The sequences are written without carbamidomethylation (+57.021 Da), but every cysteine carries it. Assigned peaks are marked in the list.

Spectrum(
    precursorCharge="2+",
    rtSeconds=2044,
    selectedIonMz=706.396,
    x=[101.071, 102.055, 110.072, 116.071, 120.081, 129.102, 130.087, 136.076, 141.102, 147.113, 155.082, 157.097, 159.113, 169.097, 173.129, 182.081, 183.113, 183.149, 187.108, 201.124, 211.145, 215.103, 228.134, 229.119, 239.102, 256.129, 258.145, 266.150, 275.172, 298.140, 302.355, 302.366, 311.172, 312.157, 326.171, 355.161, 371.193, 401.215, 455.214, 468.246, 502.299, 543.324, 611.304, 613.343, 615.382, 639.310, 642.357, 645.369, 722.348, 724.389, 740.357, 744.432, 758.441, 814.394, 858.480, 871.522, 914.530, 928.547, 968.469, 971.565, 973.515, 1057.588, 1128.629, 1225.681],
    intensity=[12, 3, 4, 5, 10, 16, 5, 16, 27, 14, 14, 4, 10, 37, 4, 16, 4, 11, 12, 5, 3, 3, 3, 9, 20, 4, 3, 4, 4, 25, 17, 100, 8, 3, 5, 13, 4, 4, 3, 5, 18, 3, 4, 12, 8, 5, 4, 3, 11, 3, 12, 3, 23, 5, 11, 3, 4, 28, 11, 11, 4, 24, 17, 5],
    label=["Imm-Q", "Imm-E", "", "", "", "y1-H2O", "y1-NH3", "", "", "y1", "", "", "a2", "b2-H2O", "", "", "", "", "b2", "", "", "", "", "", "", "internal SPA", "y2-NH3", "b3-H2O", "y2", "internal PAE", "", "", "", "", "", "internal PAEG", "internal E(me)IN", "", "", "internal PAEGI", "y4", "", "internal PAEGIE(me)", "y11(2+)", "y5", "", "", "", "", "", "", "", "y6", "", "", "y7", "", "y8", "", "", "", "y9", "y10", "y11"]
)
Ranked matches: {"VSPAEGIE(me)INLQK": 0.90}
Mods: methylation on E8 | Matched intensity: 45% | Bond coverage: 10 of 12

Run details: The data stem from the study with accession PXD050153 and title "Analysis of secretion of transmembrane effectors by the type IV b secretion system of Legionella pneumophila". The origin of the sample is Legionella pneumophila. Proteins were digested with trypsin. Fragmentation by HCD; spectra measured on Q Exactive.